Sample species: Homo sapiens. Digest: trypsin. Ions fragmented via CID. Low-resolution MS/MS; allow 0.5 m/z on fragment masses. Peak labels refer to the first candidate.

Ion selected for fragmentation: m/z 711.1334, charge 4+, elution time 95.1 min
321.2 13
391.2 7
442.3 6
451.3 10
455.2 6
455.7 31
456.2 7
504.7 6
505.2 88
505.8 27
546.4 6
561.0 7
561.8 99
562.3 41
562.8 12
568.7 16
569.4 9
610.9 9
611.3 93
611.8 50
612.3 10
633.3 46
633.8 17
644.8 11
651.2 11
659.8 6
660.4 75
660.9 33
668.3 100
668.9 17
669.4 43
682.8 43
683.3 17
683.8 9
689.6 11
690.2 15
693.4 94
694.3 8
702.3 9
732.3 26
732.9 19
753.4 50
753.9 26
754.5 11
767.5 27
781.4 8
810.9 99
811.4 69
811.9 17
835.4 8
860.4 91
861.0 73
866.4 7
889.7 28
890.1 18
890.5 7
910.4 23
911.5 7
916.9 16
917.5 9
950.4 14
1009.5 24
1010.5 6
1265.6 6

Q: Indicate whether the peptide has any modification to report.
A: Yes, a TMTpro tag on the N-terminus, oxidation on M2 and a TMTpro tag on K19.

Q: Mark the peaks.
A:
- y5++, 455.2
- y9++, 660.4
- y11++ +AD, 753.4
- y12++ +D, 811.4
- y14++ +LV, 916.9
- y15+++ +V, 644.8
- b3+ +(+304.21)-SM(+15.99)E, 668.3
- b4+ +I, 781.4
- b4++, 391.2
- b5+ +E, 910.4
- b6+ +V, 1009.5
- y14+++ or y8++, 611.8
- y13++ or b13++, 860.4
- b5+ iso1, 911.5

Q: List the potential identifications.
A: (+304.21)-SM(+15.99)EIEVLVDADPVVDSSQK(+304.21)R (0.99)

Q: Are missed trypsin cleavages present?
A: Yes, 1; the enzyme did not cut after K19.

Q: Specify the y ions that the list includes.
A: y5, y9, y11, y12, y14 and y15.